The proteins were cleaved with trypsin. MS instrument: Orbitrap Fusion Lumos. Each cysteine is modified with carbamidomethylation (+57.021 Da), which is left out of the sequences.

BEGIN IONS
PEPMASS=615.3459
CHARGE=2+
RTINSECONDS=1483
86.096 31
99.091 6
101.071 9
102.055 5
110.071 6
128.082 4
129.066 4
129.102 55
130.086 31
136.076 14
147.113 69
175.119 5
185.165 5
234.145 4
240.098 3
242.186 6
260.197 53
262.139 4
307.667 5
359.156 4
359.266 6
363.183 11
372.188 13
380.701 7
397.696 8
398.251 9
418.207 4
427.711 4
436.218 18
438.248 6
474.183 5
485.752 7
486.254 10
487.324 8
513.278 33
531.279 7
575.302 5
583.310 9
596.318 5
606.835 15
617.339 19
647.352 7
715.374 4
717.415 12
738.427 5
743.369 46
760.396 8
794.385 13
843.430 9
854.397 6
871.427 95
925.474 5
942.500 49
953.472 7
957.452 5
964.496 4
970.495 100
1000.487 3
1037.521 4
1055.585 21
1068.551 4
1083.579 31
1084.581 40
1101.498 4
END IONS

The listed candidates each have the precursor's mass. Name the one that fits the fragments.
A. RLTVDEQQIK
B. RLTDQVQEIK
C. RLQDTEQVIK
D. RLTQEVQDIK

RLQDTEQVIK (C). b and y ions that find a matching peak: 7 for A, 6 for B, 15 for C and 5 for D.

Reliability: secure
Ions assigned:
86.096  immonium L/I
101.071  immonium Q
102.055  immonium E
129.102  y1-H2O
130.086  y1-NH3
147.113  y1
242.186  y2-H2O
260.197  y2
307.667  b5(2+)
359.156  internal-TEQ
359.266  y3
363.183  b6-H2O(2+)
372.188  b6(2+)
398.251  b3
436.218  b7(2+)
474.183  internal-QDTE
485.752  b8(2+)
487.324  y4
513.278  b4
596.318  b5-H2O
606.835  precursor-NH3(2+)
715.374  a6
717.415  y6
743.369  b6
843.430  a7
854.397  b7-NH3
871.427  b7
942.500  a8
953.472  b8-NH3
970.495  b8
1055.585  a9
1083.579  b9
1084.581  b9+i